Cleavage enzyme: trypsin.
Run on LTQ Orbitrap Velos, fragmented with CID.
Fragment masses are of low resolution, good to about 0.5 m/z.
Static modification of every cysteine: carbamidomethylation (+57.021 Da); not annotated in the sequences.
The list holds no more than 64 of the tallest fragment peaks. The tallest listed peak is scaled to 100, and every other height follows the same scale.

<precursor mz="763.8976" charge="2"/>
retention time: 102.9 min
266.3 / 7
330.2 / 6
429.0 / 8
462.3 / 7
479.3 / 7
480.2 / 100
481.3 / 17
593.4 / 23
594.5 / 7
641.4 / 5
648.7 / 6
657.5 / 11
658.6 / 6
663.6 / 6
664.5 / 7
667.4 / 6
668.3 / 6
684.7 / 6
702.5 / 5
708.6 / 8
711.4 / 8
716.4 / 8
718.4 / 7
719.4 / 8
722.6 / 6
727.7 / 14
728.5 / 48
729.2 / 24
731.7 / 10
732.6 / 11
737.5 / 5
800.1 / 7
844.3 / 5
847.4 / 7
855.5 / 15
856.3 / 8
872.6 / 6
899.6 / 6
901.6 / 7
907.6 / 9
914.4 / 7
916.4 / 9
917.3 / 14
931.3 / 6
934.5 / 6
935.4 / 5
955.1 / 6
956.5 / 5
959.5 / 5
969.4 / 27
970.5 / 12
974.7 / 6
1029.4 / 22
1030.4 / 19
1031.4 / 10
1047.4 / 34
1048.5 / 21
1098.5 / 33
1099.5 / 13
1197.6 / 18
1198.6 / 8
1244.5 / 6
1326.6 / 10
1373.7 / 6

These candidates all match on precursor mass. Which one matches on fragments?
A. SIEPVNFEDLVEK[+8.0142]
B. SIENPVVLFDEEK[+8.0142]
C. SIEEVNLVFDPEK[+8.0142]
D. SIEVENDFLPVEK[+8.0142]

Answer: D
Ion matches (b and y): 6 for A, 4 for B, 7 for C and 12 for D.

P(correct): 99%
Marked peaks: 480.2 [y4], 593.4 [y5], 855.5 [y7], 969.4 [y8], 1098.5 [y9], 1197.6 [y10], 1326.6 [y11], 330.2 [b3], 934.5 [b8], 1047.4 [b9], 462.3 [y4-H2O], 711.4 [y12-H2O²⁺], 916.4 [b8-H2O], 917.3 [b8-NH3], 1029.4 [b9-H2O], 481.3 [y4+i], 594.5 [y5+i], 856.3 [y7+i], 970.5 [y8+i], 1048.5 [b9+i], 1099.5 [y9+i], 1198.6 [y10+i]